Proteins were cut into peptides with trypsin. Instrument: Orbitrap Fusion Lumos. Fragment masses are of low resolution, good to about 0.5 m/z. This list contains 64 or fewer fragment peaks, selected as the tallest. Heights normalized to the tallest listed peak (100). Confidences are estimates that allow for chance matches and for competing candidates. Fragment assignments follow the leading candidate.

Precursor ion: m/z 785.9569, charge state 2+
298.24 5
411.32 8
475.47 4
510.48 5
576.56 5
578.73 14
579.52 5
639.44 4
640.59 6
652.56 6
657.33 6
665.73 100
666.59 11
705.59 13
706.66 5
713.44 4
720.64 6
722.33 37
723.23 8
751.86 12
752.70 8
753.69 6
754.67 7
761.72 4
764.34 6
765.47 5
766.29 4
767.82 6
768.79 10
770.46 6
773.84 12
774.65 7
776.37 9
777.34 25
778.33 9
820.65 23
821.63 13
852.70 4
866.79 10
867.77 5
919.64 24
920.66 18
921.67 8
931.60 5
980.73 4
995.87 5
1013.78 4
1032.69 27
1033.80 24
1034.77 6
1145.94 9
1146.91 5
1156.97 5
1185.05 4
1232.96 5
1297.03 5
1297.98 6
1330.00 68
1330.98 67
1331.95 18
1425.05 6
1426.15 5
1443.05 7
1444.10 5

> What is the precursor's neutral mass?
It comes to 1569.899 Da, via (m/z − 1.00728) × 2.

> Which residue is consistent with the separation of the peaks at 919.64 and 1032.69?
The difference is 113.05, which corresponds to leucine or isoleucine (L/I), residue mass 113.08.

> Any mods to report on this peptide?
No modifications to list.

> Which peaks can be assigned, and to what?
m/z 475.47: y4
m/z 576.56: y5 +T
m/z 705.59: y6 +E
m/z 820.65: y7 +D
m/z 919.64: y8 +V
m/z 1032.69: y9 +L
m/z 1145.94: y10 +I
m/z 1232.96: y11 +S
m/z 1330.00: y12 +P
m/z 665.73: y12^2+
m/z 1443.05: y13 +L
m/z 722.33: y13^2+
m/z 652.56: b6
m/z 751.86: b7 +V
m/z 866.79: b8 +D
m/z 995.87: b9 +E
m/z 1297.03: b12 +TSI
m/z 777.34: precursor-18^2+
m/z 706.66: y6 isotope
m/z 752.70: b7 isotope
m/z 821.63: y7 isotope
m/z 867.77: b8 isotope
m/z 920.66: y8 isotope
m/z 1146.91: y10 isotope
m/z 1330.98: y12 isotope
m/z 1444.10: y13 isotope

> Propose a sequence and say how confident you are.
KLPSILVDETSIQK
Confidence in the match: secure

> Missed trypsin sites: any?
After K1; 1 in total.

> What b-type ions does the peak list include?
b6, b7, b8, b9 and b12.

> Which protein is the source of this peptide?
Proteasome subunit alpha type (SELMODRAFT_177615, D8S7M6), residues 49 to 62.